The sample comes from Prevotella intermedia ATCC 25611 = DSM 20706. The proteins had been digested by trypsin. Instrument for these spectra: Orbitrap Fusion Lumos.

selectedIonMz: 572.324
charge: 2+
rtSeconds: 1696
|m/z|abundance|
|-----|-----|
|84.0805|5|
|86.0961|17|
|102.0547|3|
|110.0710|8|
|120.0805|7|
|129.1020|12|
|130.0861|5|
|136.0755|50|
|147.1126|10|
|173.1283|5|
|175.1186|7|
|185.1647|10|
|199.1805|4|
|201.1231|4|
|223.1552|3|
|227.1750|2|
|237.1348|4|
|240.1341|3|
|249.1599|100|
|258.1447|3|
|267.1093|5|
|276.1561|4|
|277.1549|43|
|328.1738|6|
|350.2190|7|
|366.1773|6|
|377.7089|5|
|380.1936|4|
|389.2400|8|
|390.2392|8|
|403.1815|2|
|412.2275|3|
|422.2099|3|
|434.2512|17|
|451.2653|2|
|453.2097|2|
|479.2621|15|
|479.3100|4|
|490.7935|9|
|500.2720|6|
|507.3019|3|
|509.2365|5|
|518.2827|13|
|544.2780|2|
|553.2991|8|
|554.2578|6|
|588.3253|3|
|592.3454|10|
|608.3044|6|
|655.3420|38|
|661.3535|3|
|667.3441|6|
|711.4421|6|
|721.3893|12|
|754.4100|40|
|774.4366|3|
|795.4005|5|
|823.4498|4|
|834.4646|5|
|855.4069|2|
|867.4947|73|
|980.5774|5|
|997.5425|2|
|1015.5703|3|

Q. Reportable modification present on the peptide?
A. No, none.

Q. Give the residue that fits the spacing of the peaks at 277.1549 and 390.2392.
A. Subtraction gives 113.0843, which matches the residue mass of leucine or isoleucine (L/I) (113.0841).

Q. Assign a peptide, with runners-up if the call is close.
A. YIIVHELEK
Confidence in the match: 0.99

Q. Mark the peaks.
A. 84.0805 imm. K-NH3 | 86.0961 imm. L/I | 102.0547 imm. E | 110.0710 imm. H | 129.1020 y1-H2O | 130.0861 y1-NH3 | 136.0755 imm. Y | 147.1126 y1 | 199.1805 int. II-CO | 227.1750 int. II | 237.1348 int. VH | 249.1599 a2 | 258.1447 y2-H2O | 267.1093 int. HE | 276.1561 y2 | 277.1549 b2 | 328.1738 y5^2 | 350.2190 int. IVH | 366.1773 int. VHE | 377.7089 y6^2 | 380.1936 int. HEL | 389.2400 y3 | 390.2392 b3 | 434.2512 y7^2 | 479.2621 int. IVHE | 490.7935 y8^2 | 500.2720 y4-H2O | 509.2365 int. HELE | 518.2827 y4 | 655.3420 y5 | 754.4100 y6 | 867.4947 y7 | 980.5774 y8 | 997.5425 b8

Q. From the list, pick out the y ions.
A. y1, y2, y3, y4, y5, y6, y7 and y8.